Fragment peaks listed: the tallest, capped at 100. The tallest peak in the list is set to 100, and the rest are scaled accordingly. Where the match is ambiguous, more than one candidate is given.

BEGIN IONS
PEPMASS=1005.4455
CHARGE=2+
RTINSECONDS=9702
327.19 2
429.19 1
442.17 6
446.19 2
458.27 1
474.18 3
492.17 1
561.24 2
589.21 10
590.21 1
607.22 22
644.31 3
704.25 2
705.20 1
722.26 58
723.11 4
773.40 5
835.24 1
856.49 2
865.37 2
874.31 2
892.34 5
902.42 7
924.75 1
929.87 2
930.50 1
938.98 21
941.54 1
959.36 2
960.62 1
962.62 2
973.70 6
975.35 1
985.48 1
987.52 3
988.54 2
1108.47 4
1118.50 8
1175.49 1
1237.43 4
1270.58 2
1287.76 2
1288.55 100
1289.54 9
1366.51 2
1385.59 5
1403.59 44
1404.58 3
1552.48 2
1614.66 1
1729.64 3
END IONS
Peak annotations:
607.22  y5
722.26  y6
892.34  y8
1108.47  y10
1237.43  y11
458.27  b2
644.31  b3
773.40  b4
902.42  b5
1118.50  b7
1175.49  b8
1288.55  b9
1403.59  b10
1729.64  b13
589.21  y5-H2O
985.48  b6-H2O
1270.58  b9-H2O
1385.59  b10-H2O
723.11  y6 isotope
1289.54  b9 isotope
1404.58  b10 isotope
Sequence: (tmt)-EVWEETDGLDPNDFD (prob. 0.99)
Mods: a TMT 6/10/11-plex tag on the N-terminus
Chemical formula: C85[13C]4H125N18[15N]O34
Bond coverage: 9 of 14
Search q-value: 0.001
From protein: Nucleobindin-2 (NUCB2, P80303)
Cleavage: one end was not made by the enzyme

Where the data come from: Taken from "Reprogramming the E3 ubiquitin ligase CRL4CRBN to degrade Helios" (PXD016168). The sample was sourced from Homo sapiens. Sample details: run type: fraction series; strain: Jurkat; material: cells; health: T-cell acute lymphoblastic leukemia cell line; time: 4 hours; tmt channels: vehicle (DMSO) x3, ALV1 1 µM, ALV2 1 µM; fraction: 4. Cleaved with trypsin. Which instrument and fragmentation? Orbitrap Fusion Lumos and CID. Fragment masses are of low resolution, good to about 0.5 m/z.